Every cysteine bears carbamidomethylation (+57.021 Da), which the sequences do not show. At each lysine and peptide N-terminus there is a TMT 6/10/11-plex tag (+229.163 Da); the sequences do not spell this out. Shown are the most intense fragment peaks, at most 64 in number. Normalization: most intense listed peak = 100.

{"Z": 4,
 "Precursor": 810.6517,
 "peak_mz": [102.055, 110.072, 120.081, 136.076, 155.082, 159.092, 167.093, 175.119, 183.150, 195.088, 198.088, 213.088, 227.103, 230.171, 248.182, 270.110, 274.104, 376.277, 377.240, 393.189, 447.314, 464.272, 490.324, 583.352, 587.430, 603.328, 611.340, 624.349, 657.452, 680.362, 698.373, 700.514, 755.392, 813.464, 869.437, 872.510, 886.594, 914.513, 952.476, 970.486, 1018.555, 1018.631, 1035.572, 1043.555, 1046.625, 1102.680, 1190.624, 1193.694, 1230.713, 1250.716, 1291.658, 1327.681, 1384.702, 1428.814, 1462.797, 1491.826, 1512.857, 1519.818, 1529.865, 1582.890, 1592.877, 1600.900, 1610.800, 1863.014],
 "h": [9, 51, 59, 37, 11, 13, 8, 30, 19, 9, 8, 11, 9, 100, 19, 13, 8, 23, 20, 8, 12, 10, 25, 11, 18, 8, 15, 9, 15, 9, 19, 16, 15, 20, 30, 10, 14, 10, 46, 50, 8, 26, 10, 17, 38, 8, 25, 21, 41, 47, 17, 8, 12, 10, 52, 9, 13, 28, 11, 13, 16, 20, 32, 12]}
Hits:
1. FSFSGNTLVSSSADPEGHFETPIWIER - very strong, 99%
Mods: only the fixed ones
Formula: C144[13C]4H216N35[15N]O46
Calculated monoisotopic mass: 3238.5774 Da
Matched intensity: 47%
Bond coverage: 16 of 26
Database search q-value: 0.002
From protein: Neutral alpha-glucosidase AB (GANAB, Q14697)
Location: 865-891
Observed mass: 3238.578 Da
Stretches of unproven order: L8-D14, P15-E16, P22-I23, W24-E26
Peak identities: 102.055 imm. E, 110.072 imm. H, 120.081 imm. F, 159.092 imm. W, 175.119 y1, 230.171 intact tag, 274.104 internal-SAD, 377.240 b1, 464.272 b2, 583.352 a3, 603.328 y4, 611.340 b3, 680.362 b4-H2O, 698.373 b4, 755.392 b5, 813.464 y6, 869.437 b6, 914.513 y7, 952.476 b7-H2O, 970.486 b7, 1043.555 y8, 1190.624 y9, 1327.681 y10, 1384.702 y11, 1610.800 y13

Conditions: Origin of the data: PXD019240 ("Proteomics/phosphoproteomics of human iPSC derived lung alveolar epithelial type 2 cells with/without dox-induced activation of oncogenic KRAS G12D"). The sample material stems from Homo sapiens. Experimental condition: strain: iPSC line with NKX2-1 GFP and SFTPC tdTomato reporters; material: iPSC-derived alveolar epithelial type 2 cells; genotype: doxycycline-inducible KRAS G12D in AAVS1; extract: whole proteome; tmt mix: doxycycline vs vehicle. Proteins were digested with trypsin. Run on Q Exactive HF-X. Where isotope peaks gave a fragment's charge, it was converted to its singly charged m/z.